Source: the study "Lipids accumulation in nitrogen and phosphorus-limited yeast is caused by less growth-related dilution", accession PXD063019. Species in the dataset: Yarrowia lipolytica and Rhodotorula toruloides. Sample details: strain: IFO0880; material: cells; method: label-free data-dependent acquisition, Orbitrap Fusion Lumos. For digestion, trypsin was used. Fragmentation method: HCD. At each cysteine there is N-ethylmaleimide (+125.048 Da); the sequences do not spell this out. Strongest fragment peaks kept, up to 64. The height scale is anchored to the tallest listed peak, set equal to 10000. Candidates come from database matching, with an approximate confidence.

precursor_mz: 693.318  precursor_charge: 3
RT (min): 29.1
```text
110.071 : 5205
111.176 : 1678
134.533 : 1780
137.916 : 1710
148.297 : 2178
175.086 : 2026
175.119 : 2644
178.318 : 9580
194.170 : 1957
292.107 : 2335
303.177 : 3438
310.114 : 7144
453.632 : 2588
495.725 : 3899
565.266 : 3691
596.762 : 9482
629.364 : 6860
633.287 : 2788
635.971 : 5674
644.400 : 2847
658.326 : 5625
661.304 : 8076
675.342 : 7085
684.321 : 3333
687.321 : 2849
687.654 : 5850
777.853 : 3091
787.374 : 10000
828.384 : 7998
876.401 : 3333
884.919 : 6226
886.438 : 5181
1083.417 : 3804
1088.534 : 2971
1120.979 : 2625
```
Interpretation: DGHLTASGHNW[+15.9949]VEGQGSGPR
Assignment confidence: 40%
Labelled peaks: 110.07 [Imm-H]; 175.12 [y1]; 292.11 [b3-H2O]; 310.11 [b3]; 495.73 [b10^2]; 596.76 [b11^2]; 635.97 [y18^3]; 658.33 [y7]; 661.30 [y12-H2O^2]; 687.32 [p-H2O^3]; 687.65 [p-NH3^3]; 777.85 [y15^2]; 787.37 [y8]; 828.38 [y16^2]; 876.40 [b9]; 884.92 [y17^2]; 886.44 [y9]